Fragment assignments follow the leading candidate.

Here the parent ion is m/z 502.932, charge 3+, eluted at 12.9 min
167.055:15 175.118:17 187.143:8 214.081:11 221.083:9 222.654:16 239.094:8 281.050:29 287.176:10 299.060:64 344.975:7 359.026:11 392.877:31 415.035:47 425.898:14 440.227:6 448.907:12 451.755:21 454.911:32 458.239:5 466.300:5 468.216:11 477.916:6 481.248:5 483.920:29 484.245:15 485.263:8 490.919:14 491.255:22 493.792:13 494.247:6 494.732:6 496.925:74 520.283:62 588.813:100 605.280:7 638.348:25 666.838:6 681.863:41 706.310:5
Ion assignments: 175.118 (y1+ +R), 222.654 (y3++ +LR), 287.176 (y4++ +E), 451.755 (y7++ +LSE), 520.283 (y8++ +H), 588.813 (y9++ +H), 638.348 (y10++ +V), 425.898 (y10+++), 681.863 (y11++ +S), 454.911 (y11+++), 483.920 (y12+++ +S), 468.216 (b5+), 605.280 (b6+ +H), 666.838 (b12++), 214.081 (b3-H2O+), 440.227 (a5+), 496.925 (p-H2O+++)
Best match: GSSVHHLSEELRR (confidence 0.99)
Theoretical neutral mass: 1505.7699 Da
Bonds covered: 9 of 12
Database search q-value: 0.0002
From protein: Epiplakin (Eppk1, Q8R0W0)
Protein's organism: Mus musculus
Residues whose order the peaks leave open: L7-E9, L11-R12

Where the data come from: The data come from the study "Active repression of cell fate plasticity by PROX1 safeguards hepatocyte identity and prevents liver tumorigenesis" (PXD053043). The sample was taken from Mus musculus. Nuclei isolated from liver or hippocampus; PROX1 or control IgG immunoprecipitation on Protein A/G beads; trypsin digestion by autoSP3; nanoLC C18 60 min gradient, Orbitrap Exploris 480, data-dependent acquisition, MaxQuant label-free quantification. Experimental condition: strain: C57BL/6N; extract: nuclear lysate immunoprecipitation. Protein digestion was performed with trypsin. MS/MS on Orbitrap Exploris 480, fragmentation by HCD.